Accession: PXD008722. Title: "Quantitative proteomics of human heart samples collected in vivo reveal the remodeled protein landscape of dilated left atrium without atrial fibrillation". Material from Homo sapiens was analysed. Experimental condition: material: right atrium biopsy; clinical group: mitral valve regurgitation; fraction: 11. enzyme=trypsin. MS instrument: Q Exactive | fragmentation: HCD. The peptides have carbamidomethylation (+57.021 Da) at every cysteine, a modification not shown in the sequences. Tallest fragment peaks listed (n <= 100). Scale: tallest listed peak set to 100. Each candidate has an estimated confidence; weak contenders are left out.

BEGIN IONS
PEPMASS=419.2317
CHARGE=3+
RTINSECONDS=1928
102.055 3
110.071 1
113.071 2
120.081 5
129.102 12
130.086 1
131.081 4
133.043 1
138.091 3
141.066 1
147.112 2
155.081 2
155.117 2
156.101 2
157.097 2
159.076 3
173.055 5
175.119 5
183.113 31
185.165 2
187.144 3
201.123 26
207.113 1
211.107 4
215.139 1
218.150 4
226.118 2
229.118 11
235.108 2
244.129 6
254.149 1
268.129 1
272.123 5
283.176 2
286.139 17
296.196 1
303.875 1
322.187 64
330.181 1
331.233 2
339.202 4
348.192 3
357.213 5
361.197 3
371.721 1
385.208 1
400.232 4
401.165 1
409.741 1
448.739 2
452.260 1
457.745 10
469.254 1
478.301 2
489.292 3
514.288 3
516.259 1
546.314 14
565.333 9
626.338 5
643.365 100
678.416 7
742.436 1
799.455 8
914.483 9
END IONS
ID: EVIDGVPGKWR, 99%
Molecular formula: C57H90N16O16 | Error: +1.0 ppm | Cleavages seen: 9 of 10 | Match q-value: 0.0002 | Measured neutral mass: 1254.673 Da | Residues whose order the peaks leave open: E1-V2
Ions assigned: a1 102.055, int. GV-CO 129.102, int. PG 155.081, int. GV 157.097, int. DG 173.055, y1 175.119, a2 201.123, b2-H2O 211.107, b2 229.118, int. GVP 254.149, int. DGV 272.123, int. PGK 283.176, int. IDG 286.139, y5^2 322.187, y2 361.197, y6^2 371.721, int. VIDG 385.208, y7^2 400.232, y8-H2O^2 448.739, y8^2 457.745, int. PGKW 469.254, y3 489.292, y9^2 514.288, y4 546.314, y5-NH3 626.338, y5 643.365, y6 742.436, y7 799.455, y8 914.483